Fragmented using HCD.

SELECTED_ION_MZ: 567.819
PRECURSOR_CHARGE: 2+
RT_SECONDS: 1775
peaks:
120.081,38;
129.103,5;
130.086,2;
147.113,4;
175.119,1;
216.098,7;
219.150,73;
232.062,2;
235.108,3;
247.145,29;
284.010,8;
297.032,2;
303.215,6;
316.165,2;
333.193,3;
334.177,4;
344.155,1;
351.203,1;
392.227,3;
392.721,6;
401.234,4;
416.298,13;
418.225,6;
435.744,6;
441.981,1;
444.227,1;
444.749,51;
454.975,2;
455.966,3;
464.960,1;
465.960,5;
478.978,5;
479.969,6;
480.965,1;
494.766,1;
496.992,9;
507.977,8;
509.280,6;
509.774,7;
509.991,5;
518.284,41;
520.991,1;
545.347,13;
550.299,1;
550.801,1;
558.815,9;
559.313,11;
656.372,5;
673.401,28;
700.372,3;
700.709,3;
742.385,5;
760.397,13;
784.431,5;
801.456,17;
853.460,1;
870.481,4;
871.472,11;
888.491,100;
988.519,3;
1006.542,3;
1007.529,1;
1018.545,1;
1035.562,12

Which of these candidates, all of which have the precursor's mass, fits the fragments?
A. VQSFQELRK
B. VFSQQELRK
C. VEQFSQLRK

VFSQQELRK, candidate B.

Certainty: confident
Peak identities: 120.081 imm(F) | 129.103 y_1-18 | 130.086 y_1-17 | 147.113 y_1 | 216.098 SQ internal | 219.150 a_2 | 235.108 FS internal | 247.145 b_2 | 303.215 y_2 | 316.165 b_3-18 | 334.177 b_3 | 344.155 SQQ internal | 392.227 y_6-18(2+) | 392.721 y_6-17(2+) | 401.234 y_6(2+) | 416.298 y_3 | 435.744 y_7-18(2+) | 444.227 b_4-18 | 444.749 y_7(2+) | 494.766 b_8(2+) | 509.280 y_8-18(2+) | 509.774 y_8-17(2+) | 518.284 y_8(2+) | 545.347 y_4 | 558.815 parent-18(2+) | 559.313 parent-18(2+) 13C | 656.372 y_5-17 | 673.401 y_5 | 784.431 y_6-17 | 801.456 y_6 | 870.481 y_7-18 | 871.472 y_7-17 | 888.491 y_7 | 988.519 b_8 | 1035.562 y_8